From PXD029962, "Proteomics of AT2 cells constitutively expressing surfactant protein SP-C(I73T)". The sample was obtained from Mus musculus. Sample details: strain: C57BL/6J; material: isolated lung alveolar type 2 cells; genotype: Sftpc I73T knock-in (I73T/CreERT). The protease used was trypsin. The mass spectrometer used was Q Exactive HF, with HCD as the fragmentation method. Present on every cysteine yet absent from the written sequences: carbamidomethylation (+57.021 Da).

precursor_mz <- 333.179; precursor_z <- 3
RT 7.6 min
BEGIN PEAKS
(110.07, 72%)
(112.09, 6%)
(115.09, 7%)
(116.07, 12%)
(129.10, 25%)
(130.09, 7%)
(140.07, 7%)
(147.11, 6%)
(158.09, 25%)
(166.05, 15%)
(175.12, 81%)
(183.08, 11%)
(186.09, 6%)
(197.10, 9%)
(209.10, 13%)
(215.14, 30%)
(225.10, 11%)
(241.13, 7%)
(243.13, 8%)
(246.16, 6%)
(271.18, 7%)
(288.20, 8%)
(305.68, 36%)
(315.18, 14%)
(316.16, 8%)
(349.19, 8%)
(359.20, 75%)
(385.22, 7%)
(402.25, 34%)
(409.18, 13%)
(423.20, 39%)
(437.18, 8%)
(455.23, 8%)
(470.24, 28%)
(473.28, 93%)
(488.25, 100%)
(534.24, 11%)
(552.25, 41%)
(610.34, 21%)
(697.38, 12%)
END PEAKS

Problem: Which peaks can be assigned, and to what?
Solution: [(175.12, "y1 +R"), (288.20, "y2 +L"), (402.25, "y3 +N"), (473.28, "y4 +A"), (610.34, "y5 +H"), (305.68, "y5^2+"), (697.38, "y6 +S"), (349.19, "y6^2+"), (158.09, "y1-NH3"), (271.18, "y2-NH3"), (385.22, "y3-NH3"), (455.23, "y8-NH3^2+"), (183.08, "b2-NH3"), (186.09, "AN internal"), (197.10, "SH-CO internal"), (209.10, "HA internal"), (225.10, "SH internal"), (110.07, "immonium H"), (112.09, "immonium R-NH3")]

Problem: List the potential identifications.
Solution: AQTSHANLR
Match confidence: 99%
Could also be: none

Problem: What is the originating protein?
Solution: Ribosome-binding protein 1 (Rrbp1, Q99PL5), residues 1097 to 1105 (shared; other genes: 1).

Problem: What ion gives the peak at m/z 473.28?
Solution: The peak at m/z 473.28 is assigned to y4, which represents the last 4 residues (ANLR), charge 1+.